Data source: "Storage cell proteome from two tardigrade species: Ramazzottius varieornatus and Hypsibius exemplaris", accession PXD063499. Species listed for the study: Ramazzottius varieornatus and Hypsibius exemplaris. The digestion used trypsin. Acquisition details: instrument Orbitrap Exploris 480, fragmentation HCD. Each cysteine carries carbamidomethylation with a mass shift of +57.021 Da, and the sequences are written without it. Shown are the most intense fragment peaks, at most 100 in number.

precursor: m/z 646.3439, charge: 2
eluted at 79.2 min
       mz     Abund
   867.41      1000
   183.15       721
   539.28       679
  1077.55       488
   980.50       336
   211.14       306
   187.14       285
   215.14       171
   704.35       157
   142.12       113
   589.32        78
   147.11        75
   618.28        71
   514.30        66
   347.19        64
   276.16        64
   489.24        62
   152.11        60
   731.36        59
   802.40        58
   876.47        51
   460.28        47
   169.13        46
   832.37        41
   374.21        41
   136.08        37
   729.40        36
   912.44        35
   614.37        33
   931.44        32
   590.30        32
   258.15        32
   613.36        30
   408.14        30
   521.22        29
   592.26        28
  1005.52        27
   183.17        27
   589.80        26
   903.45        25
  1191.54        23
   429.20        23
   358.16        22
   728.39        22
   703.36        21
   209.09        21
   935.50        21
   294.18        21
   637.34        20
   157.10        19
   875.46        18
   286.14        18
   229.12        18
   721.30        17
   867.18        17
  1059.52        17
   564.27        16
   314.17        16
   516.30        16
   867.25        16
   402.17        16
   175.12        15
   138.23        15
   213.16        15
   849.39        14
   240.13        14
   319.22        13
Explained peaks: Imm-Y = 136.08, y1 = 147.11, int. PI-CO = 183.15, a2 = 187.14, int. PI = 211.14, b2 = 215.14, y2-H2O = 258.15, y2 = 276.16, b3-H2O = 294.18, int. ELA = 314.17, y3 = 347.19, int. DEL = 358.16, int. PIY = 374.21, int. YDE = 408.14, int. DELA = 429.20, y4 = 460.28, int. PIYD = 489.24, int. IYDE = 521.22, y9^2 = 539.28, y5 = 589.32, y10^2 = 589.80, y10^2+i = 590.30, int. PIYDE = 618.28, parent-H2O^2 = 637.34, b6 = 703.36, y6 = 704.35, int. PIYDEL = 731.36, y7 = 867.41, y8 = 980.50, y9 = 1077.55
Possible sequences: {"LTPIYDELAEK": "very strong"}
Modifications: none; Elemental formula: C59H94N12O20; Calculated mass: 1290.6707 Da; Precursor error: +1.9 ppm; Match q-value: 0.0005; Taxon: Ramazzottius varieornatus